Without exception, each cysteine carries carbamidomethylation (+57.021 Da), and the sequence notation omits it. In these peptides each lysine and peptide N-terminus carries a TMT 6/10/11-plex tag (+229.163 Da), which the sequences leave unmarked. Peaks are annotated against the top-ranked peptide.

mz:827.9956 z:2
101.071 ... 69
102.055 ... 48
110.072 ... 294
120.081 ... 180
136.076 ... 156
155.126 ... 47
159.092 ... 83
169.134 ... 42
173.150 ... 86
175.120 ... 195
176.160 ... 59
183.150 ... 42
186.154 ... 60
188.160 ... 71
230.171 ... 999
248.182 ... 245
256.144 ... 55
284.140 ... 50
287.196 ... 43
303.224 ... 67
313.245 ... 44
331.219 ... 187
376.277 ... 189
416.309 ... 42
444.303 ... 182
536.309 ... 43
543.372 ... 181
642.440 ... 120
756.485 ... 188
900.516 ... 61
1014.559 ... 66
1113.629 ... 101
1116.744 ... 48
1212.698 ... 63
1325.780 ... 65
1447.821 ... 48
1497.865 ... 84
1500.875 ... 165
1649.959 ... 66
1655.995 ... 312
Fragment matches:
mz,ion
175.120,y1
331.219,b1
444.303,b2
543.372,b3
642.440,b4
756.485,b5
303.224,a1
416.309,a2
101.071,imm(Q)
159.092,imm(W)
230.171,intact tag
What it could be:
1) TLVVNPWLTQVR: 99%
Formula: C74[13C]4H128N19[15N]O19
Mass error: -0.2 ppm
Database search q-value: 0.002
Protein: Low-density lipoprotein receptor-related protein 2 (LRP2, P98164)
Protein positions: 4308-4319
Taxon: Homo sapiens
Neutral mass: 1653.977 Da

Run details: The sample was taken from Homo sapiens. Sample conditions: strain: iPSC line with NKX2-1 GFP and SFTPC tdTomato reporters; material: iPSC-derived alveolar epithelial type 2 cells; genotype: doxycycline-inducible KRAS G12D in AAVS1; extract: whole proteome; tmt mix: doxycycline vs vehicle. The peptides result from digestion with trypsin. What were the spectra measured on? Q Exactive HF-X. These are deconvoluted peaks, so an ion of higher charge, the precursor included, can appear at its 1+ m/z.